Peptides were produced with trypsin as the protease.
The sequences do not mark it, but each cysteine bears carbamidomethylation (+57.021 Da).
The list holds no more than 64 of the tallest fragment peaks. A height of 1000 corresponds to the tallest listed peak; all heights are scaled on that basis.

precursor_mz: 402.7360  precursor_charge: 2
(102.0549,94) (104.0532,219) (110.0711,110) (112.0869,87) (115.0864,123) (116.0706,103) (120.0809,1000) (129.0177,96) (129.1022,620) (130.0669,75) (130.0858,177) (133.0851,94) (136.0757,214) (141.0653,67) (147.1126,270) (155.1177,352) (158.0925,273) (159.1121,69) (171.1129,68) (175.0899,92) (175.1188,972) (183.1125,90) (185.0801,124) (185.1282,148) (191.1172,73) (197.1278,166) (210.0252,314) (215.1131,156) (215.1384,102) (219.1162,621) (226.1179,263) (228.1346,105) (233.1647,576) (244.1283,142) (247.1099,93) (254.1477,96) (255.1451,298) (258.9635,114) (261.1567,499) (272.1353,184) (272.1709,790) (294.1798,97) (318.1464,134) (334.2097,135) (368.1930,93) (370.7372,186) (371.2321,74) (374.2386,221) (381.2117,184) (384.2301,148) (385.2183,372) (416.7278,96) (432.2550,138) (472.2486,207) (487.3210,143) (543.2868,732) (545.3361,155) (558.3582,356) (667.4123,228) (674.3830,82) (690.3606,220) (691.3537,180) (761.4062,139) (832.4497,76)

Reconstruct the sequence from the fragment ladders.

The 2+ precursor at m/z 402.7360 corresponds to a neutral mass of 803.457 Da.

Stepping through the y ions from the C-terminus, beginning from water plus a proton (19.018):
y1 147.1126: +128.0948 = K
y2 261.1567: +114.0441 = N
y3 374.2386: +113.0819 = L/I
y4 487.3210: +113.0824 = L/I
y5 558.3582: +71.0372 = A
Final y -> MH+: 246.11 = possibly M(+15.99) + V

b ladder from the N-terminus, baseline proton = 1.007:
b2 247.1099: +246.1026 = possibly M(+15.99) + V
b3 318.1464: +71.0365 = A

Sequence with mass gaps: {246.1026}ALLNK. Read L as L or I.

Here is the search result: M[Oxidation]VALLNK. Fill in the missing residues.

246.1026 Da is M[Oxidation]V, whose residues add up to 246.104.
The peptide's calculated mass is 803.458 Da.

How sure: 99%
Ions assigned: 104.0532 is immonium M, 129.1022 is y1-H2O, 130.0858 is y1-NH3, 147.1126 is y1, 183.1125 is b2-CH4SO, 219.1162 is a2, 244.1283 is y2-NH3, 247.1099 is b2, 254.1477 is b3-CH4SO, 261.1567 is y2, 318.1464 is b3, 370.7372 is prec-CH4SO^2+, 374.2386 is y3, 487.3210 is y4, 558.3582 is y5
Another precursor seems to contribute: ELMASEIKER, charge 3, m/z 402.55; its peaks: 175.1188 is y1, 432.2550 is y3, 545.3361 is y4, 674.3830 is y5, 761.4062 is y6, 832.4497 is y7